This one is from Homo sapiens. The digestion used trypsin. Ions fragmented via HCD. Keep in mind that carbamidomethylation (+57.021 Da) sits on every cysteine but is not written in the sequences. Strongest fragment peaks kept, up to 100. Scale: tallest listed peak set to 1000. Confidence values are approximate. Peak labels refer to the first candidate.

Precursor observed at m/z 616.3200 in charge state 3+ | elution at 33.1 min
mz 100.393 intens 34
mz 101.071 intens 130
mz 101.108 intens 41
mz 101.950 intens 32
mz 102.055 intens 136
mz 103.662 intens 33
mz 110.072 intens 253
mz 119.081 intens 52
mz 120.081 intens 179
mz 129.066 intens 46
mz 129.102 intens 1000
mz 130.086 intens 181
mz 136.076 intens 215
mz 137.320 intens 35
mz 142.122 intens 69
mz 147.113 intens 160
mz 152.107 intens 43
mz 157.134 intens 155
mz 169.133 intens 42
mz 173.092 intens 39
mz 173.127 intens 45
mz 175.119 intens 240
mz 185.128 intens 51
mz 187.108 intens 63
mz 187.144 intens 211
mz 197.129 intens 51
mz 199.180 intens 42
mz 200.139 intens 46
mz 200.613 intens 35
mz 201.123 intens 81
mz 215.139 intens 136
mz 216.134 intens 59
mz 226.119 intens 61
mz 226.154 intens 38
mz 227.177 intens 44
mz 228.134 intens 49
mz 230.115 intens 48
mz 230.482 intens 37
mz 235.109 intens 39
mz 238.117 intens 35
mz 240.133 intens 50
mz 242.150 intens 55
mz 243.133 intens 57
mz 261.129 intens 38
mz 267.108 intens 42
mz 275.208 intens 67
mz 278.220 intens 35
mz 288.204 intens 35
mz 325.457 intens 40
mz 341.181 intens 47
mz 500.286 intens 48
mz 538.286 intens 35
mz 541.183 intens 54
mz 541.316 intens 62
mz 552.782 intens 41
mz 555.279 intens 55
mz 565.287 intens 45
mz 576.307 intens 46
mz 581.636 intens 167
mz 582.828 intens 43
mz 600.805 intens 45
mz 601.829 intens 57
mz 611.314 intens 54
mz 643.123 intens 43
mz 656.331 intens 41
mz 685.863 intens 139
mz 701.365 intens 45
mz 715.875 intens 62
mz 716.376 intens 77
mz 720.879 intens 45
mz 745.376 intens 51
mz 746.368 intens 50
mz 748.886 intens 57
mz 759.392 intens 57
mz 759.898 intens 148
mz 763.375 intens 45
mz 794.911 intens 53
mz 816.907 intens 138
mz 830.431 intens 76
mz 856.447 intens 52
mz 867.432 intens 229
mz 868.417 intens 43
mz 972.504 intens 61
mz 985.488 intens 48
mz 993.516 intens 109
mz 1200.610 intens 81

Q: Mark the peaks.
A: 147.113 -> y_1 | 275.208 -> y_2 | 656.331 -> y_5 | 856.447 -> y_7 | 985.488 -> y_8 | 1200.610 -> y_10 | 600.805 -> y_10(2+) | 685.863 -> y_12(2+) | 759.392 -> y_13(2+) | 816.907 -> y_14(2+) | 867.432 -> y_15(2+) | 215.139 -> b_2 | 129.102 -> y_1-H2O | 130.086 -> y_1-NH3 | 197.129 -> b_2-H2O | 187.144 -> a_2 | 101.108 -> immonium K | 102.055 -> immonium E | 110.072 -> immonium H | 120.081 -> immonium F

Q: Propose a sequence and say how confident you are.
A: {"LTDFGLSKESIDHEKK": 0.99}

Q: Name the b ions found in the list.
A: b2.

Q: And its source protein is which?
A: Ribosomal protein S6 kinase alpha-3 (RPS6KA3, P51812), residues 209 to 224.

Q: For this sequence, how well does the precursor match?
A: -4.9 ppm, based on a calculated m/z of 616.3230.